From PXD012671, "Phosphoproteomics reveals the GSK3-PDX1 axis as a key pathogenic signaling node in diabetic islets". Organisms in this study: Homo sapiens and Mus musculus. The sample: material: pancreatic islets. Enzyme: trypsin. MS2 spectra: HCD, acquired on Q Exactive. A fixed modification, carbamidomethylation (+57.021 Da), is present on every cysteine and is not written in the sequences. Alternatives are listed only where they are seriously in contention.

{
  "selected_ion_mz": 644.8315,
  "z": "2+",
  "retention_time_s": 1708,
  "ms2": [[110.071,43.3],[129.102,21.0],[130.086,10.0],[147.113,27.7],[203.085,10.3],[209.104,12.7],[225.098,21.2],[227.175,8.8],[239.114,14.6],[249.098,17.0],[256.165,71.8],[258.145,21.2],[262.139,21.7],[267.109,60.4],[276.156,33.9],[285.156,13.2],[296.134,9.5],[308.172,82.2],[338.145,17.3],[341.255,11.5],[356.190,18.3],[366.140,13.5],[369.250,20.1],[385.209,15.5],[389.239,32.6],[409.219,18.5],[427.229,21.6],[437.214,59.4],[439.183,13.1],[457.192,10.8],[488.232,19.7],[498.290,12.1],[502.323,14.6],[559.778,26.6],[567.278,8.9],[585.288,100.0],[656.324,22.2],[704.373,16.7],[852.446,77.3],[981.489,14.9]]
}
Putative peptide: VAHEPVAPPEDK [99%]
Modified residues: none; Chemical formula: C57H89N15O19; Calculated mass: 1287.6459 Da; Precursor error: +2.0 ppm; Intensity explained: 66%; Backbone bonds with an ion: 8 of 11; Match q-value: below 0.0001; Species: Homo sapiens; Neutral mass: 1287.648 Da; Stretches of unproven order: V1-A2, P5-V6, P9-E10
Peak labels:
y1 147.113
y2 262.139
y4 488.232
y5 585.288
y6 656.324
y8 852.446
y9 981.489
y10 2+ 559.778
b3 308.172
b4 437.214
b7 704.373
y1-H2O 129.102
y1-NH3 130.086
y5-H2O 567.278
a4 409.219
int. AH 209.104
int. HE-CO 239.114
int. HE-H2O 249.098
int. HE 267.109
int. AHE 338.145
int. PPED 439.183
Imm-H 110.071